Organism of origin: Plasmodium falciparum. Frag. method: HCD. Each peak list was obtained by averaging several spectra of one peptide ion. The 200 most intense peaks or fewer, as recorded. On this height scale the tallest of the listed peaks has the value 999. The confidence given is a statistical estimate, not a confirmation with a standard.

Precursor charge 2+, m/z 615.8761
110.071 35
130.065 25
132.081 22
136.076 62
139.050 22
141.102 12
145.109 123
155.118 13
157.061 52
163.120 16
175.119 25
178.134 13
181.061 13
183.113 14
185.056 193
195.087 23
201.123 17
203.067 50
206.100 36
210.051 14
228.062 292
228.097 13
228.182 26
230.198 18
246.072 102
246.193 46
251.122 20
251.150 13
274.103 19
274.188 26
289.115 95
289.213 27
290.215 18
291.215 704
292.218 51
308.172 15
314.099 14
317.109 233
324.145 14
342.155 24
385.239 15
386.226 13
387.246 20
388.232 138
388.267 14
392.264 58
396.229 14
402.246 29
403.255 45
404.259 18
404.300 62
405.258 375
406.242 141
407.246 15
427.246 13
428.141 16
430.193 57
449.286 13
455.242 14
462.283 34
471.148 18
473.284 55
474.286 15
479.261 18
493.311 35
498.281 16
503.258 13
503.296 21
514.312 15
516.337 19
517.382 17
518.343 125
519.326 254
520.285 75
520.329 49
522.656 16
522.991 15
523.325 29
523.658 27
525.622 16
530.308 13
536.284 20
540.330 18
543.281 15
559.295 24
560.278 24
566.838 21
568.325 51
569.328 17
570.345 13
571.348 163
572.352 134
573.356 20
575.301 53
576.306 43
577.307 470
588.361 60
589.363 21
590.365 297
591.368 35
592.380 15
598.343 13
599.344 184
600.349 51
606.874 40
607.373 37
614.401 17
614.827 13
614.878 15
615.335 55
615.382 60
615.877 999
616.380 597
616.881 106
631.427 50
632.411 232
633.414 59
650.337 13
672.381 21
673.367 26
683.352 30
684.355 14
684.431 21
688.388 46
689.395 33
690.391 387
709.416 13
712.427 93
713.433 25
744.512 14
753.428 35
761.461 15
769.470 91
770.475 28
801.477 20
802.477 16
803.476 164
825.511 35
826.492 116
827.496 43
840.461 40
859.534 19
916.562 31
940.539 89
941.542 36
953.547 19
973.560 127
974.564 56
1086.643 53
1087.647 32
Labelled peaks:
  291.215 y1
  406.242 y2
  519.326 y3
  632.411 y4
  769.470 y5
  385.239 y5^2+
  826.492 y6
  973.560 y7
  405.258 b2
  462.283 b3
  599.344 b4
  712.427 b5
  825.511 b6
  940.539 b7
  274.188 y1-NH3
  388.232 y2-H2O
  614.401 y4-H2O
  230.198 a1
  571.348 a4
  684.431 a5
  606.874 precursor-H2O^2+
  615.877 precursor^2+
  308.172 int(GHL)
  342.155 int(FGH)
  455.242 int(FGHL)
  479.261 int(HLID)
  110.071 Imm-H
  145.109 intact tag
  292.218 y1 isotope
  407.246 y2 isotope
  520.329 y3 isotope
  600.349 b4 isotope
  607.373 precursor-H2O^2+ isotope
  616.380 precursor^2+ isotope
  616.881 precursor^2+ 2nd isotope
  633.414 y4 isotope
  713.433 b5 isotope
  770.475 y5 isotope
  827.496 y6 isotope
  941.542 b7 isotope
  974.564 y7 isotope
First choice: (itraq4)-IFGHLIDK(itraq4)
Confidence: 99%
Elemental formula: C53[13C]6H95N13[15N]2O13
Theoretical neutral mass: 1229.7376 Da
Intensity explained: 51%